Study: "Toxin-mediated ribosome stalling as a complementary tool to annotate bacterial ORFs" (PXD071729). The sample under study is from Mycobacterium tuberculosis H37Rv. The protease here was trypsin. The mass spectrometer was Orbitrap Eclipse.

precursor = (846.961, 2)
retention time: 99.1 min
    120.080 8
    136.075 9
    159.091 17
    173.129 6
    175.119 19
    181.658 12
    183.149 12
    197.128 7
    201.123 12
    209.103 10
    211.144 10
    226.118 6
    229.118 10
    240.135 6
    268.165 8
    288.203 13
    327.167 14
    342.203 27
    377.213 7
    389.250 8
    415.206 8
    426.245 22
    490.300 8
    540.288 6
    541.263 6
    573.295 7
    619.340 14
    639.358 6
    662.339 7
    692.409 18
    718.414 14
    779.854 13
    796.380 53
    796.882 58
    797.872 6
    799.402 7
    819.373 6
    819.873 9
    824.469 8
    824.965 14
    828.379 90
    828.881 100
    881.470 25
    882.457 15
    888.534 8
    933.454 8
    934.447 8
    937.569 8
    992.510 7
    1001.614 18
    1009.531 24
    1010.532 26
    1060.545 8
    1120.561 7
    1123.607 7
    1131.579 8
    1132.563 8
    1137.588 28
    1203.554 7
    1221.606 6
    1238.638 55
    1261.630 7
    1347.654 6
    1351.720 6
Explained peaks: y(1) at 175.12 | y(3) at 377.21 | y(4) at 490.30 | y(5) at 619.34 | y(6) at 718.41 | y(7) at 881.47 | y(8) at 1009.53 | y(9) at 1137.59 | y(10) at 1238.64 | y(11) at 1351.72 | b(2) at 229.12 | b(3) at 342.20 | y(8)-NH3 at 992.51 | y(9)-NH3 at 1120.56 | y(10)-NH3 at 1221.61 | a(2) at 201.12 | Imm-Y at 136.08 | y(8) isotope at 1010.53
Plausible peptides: {"LDLLTQQYVELTTR": 0.99}
Molecular formula: C75H125N19O25 | Monoisotopic mass: 1691.9094 Da | Backbone bonds with an ion: 11 of 13 | Protein match: UPF0603 protein Rv2345 (Rv2345, P9WFJ5) | Observed mass: 1691.907 Da